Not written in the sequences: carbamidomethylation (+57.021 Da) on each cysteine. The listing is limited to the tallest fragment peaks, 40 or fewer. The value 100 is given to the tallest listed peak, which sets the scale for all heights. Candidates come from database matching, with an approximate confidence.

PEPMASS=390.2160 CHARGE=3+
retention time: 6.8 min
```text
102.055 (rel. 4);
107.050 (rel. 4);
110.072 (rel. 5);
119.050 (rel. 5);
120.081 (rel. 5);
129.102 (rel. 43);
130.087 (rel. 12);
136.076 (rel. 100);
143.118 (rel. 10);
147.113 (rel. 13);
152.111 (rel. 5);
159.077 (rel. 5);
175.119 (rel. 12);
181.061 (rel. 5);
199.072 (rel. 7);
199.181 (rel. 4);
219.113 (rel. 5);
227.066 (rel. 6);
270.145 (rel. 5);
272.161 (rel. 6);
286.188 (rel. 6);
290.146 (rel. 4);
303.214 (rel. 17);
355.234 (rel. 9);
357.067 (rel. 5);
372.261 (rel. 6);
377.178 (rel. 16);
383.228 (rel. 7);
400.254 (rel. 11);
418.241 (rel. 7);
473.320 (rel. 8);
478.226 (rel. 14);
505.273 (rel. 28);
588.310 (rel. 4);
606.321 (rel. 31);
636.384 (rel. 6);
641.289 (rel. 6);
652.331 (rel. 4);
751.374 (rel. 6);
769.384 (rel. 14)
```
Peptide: KTGIYTSDRK 0.99
PTMs: none; Calculated mass: 1167.6248 Da; Share of listed intensity explained: 70%; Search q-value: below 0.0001; Organism: Mus musculus; Observed mass: 1167.626 Da
Labelled peaks: 129.102 is y1-H2O, 130.087 is y1-NH3, 136.076 is imm(Y), 147.113 is y1, 152.111 is y2²⁺, 159.077 is internal TG, 270.145 is b3-NH3, 272.161 is internal TGI, 286.188 is y2-NH3, 303.214 is y2, 372.261 is a4, 383.228 is b4-NH3, 400.254 is b4, 418.241 is y3, 505.273 is y4, 588.310 is y5-H2O, 606.321 is y5, 751.374 is y6-H2O, 769.384 is y6

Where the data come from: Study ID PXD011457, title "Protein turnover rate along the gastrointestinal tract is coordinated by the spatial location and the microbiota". Species of origin: Mus musculus. The sample: fraction: SAX fraction pH 11. Peptides were generated by digestion with trypsin. Fragmentation was done with HCD.